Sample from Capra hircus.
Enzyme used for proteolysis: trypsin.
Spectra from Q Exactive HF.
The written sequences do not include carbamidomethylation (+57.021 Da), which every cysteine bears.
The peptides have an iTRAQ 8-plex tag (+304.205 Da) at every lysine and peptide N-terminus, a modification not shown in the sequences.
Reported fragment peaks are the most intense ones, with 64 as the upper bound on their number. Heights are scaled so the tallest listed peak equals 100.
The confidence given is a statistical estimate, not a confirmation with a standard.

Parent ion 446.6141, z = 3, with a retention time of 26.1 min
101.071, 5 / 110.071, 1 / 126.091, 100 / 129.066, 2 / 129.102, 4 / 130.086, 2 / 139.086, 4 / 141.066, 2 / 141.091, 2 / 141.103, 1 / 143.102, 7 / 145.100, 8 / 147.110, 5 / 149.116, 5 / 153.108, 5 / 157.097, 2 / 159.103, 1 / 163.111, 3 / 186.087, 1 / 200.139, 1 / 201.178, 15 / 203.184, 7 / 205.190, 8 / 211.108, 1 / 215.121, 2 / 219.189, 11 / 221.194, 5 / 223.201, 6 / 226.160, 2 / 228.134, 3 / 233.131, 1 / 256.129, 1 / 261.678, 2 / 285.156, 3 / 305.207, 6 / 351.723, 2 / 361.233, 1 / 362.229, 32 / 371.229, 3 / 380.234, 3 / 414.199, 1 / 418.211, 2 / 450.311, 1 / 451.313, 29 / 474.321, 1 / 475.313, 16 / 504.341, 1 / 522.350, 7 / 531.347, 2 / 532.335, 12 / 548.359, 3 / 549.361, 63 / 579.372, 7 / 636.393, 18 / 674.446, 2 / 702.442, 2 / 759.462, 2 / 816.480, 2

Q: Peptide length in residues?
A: 7 residues in total.

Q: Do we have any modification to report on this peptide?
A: None to report.

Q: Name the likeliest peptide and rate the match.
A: GILNGQK
Certainty: 95%

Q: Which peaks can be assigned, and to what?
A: 451.31 -> y1, 226.16 -> y1 2+, 579.37 -> y2, 636.39 -> y3, 362.23 -> b1, 475.31 -> b2, 702.44 -> b4, 759.46 -> b5, 674.45 -> a4, 101.07 -> Imm-Q, 305.21 -> cleaved tag

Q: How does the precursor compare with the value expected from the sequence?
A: From the calculated m/z, 446.6169, an error of -6.2 ppm follows.

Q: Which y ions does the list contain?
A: y1, y2 and y3.

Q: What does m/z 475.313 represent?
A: The ion observed at m/z 475.313 is b2. It represents the first 2 residues (GI), charge 1+.

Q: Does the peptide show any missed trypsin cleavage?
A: The peptide contains none.